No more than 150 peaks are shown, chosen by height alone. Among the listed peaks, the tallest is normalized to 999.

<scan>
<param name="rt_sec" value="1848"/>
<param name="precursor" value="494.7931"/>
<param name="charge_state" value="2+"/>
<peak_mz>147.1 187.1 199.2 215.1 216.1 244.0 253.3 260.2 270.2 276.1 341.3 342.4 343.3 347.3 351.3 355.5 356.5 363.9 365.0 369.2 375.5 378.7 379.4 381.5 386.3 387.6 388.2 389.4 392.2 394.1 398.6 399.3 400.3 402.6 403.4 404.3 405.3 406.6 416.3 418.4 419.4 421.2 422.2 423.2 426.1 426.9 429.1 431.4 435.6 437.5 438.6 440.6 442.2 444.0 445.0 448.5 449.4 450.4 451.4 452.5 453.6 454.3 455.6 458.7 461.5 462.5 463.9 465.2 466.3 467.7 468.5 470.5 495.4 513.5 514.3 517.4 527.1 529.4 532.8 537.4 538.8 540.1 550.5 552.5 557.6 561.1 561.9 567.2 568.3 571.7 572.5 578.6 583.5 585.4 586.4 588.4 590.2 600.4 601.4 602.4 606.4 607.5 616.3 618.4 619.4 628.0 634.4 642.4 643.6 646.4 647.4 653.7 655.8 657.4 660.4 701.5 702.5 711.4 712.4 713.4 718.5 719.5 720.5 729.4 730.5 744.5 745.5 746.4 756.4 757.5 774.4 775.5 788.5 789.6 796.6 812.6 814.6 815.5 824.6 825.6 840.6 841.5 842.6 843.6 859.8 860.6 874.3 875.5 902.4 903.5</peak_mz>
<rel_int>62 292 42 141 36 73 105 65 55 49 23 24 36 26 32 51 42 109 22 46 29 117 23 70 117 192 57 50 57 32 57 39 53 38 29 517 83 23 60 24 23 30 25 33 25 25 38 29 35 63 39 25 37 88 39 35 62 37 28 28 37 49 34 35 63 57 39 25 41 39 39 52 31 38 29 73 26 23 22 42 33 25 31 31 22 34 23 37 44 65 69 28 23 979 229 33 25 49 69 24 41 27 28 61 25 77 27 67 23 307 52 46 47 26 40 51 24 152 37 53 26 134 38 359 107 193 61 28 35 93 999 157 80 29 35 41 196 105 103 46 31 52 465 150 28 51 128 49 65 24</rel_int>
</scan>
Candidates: {"IRLSDGSLK": "99%"}
Share of listed intensity explained: 34%
Fragment ions: 585.4 -> b5; 404.3 -> y4; 842.6 -> b8; 729.4 -> b7; 586.4 -> b5+i; 814.6 -> a8; 711.4 -> b7-H2O; 843.6 -> b8+i; 719.5 -> y7; 386.3 -> y4-H2O; 730.5 -> b7+i; 253.3 -> b2-NH3; 824.6 -> b8-H2O; 405.3 -> y4+i; 642.4 -> b6; 270.2 -> b2; 720.5 -> y7+i; 588.4 -> y6-H2O; 347.3 -> y3; 643.6 -> b6+i

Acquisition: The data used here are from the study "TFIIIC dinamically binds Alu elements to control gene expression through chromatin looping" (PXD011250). Biological source: Homo sapiens. Sample details: extract: chromatin immunoprecipitation, on-bead tryptic digest. Enzyme used for proteolysis: trypsin. Instrument: LTQ Orbitrap Velos; fragmentation: CID. Fragments were measured at unit resolution, so match them within 0.5 m/z.